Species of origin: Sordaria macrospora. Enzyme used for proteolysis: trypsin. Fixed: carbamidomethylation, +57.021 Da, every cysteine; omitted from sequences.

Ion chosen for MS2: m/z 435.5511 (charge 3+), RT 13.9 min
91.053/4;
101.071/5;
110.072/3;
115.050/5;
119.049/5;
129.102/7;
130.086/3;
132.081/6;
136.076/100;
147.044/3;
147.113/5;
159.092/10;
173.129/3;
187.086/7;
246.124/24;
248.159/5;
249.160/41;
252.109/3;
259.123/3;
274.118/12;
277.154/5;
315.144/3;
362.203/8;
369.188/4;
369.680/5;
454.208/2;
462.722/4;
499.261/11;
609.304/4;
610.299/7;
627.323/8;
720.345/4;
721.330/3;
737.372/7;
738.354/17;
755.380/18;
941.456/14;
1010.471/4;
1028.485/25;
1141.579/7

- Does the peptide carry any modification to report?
  None.

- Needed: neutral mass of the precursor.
  1303.631 Da, which is the difference m/z − 1.00728 multiplied by 3.

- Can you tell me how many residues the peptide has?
  Number of residues: 10.

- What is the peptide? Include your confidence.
  YLSWQQHNTK
Assignment confidence: very high

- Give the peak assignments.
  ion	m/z
y1+	147.113
y2+	248.159
y3+	362.203
y4+	499.261
y5+	627.323
y6+	755.380
y7+	941.456
y8+	1028.485
y9+	1141.579
b2+	277.154
y1-H2O+	129.102
y1-NH3+	130.086
y5-H2O+	609.304
y5-NH3+	610.299
y6-H2O+	737.372
y6-NH3+	738.354
y6-H2O++	369.188
y6-NH3++	369.680
y7-NH3++	462.722
y8-H2O+	1010.471
a2+	249.160
internal-SW-CO	246.124
internal-HN	252.109
internal-SW	274.118
internal-WQ	315.144
Q immonium	101.071
H immonium	110.072
Y immonium	136.076
W immonium	159.092

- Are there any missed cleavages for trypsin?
  Count: 0.